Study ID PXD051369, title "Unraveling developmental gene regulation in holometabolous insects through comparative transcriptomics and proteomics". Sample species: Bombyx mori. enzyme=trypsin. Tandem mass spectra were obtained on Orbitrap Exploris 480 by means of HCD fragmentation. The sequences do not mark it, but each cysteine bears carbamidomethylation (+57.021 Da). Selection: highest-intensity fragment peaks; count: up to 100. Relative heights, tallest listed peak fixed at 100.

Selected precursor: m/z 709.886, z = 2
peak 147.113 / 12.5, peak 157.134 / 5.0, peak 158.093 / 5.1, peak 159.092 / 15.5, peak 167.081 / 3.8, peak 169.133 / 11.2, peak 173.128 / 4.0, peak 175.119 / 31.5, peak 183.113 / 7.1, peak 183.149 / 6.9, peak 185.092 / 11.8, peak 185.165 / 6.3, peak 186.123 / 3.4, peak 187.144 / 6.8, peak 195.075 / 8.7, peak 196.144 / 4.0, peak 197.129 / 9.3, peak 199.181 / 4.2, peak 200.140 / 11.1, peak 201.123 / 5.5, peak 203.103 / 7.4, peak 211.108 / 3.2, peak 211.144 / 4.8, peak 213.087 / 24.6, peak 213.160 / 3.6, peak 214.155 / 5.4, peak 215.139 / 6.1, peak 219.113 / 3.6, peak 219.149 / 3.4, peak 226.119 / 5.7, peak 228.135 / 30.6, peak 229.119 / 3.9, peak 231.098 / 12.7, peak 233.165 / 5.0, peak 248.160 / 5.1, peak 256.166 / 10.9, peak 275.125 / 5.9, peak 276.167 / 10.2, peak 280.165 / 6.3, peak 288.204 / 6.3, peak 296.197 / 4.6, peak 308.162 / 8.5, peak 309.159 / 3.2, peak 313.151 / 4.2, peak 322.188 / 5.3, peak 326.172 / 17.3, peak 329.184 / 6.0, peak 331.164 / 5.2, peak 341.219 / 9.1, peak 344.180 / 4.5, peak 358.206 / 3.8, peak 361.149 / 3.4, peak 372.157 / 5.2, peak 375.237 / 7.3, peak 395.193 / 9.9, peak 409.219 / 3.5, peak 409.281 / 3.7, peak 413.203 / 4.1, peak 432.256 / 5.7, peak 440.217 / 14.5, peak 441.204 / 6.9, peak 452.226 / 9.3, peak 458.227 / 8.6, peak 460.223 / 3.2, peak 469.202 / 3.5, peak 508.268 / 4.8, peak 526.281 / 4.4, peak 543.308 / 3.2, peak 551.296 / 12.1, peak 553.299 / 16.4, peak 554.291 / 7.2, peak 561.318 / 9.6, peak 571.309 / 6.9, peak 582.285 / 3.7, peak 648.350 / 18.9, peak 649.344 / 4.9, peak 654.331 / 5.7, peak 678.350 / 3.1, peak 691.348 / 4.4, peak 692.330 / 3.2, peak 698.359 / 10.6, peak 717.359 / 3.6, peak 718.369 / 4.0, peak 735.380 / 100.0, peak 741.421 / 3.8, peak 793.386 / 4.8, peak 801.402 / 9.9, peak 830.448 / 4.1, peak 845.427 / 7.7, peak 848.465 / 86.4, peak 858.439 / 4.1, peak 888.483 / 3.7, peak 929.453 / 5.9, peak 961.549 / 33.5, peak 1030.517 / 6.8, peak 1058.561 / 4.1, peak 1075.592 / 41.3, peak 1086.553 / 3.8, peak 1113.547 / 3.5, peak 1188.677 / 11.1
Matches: {"ETLNLISSWVTR": "99%"}
Mods: none | Elemental formula: C63H103N17O20 | Theoretical neutral mass: 1417.7565 Da | Bonds covered: 10 of 11 | Source protein: Exportin-1 (A0A8R1WJ60) | Location: 742-753 | Protein's organism: Bombyx mori | Neutral mass: 1417.757 Da
Annotation:
y1-NH3	158.093
immonium W	159.092
internal-IS-CO	173.128
y1	175.119
internal-IS-H2O	183.113
internal-TL-CO	187.144
internal-TL-H2O	197.129
internal-LN-CO	200.140
internal-IS	201.123
a2	203.103
b2-H2O	213.087
internal-TL	215.139
internal-LN	228.135
b2	231.098
y2	276.167
b3-H2O	326.172
internal-TLN	329.184
internal-LNL	341.219
b3	344.180
y3-NH3	358.206
internal-SSW	361.149
y3	375.237
b4-H2O	440.217
b4-NH3	441.204
b4	458.227
internal-SSWV	460.223
y4-H2O	543.308
b5-H2O	553.299
y4	561.318
b5	571.309
y5	648.350
y6	735.380
y7-H2O	830.448
y7	848.465
y8	961.549
y9-NH3	1058.561
y9	1075.592
y10	1188.677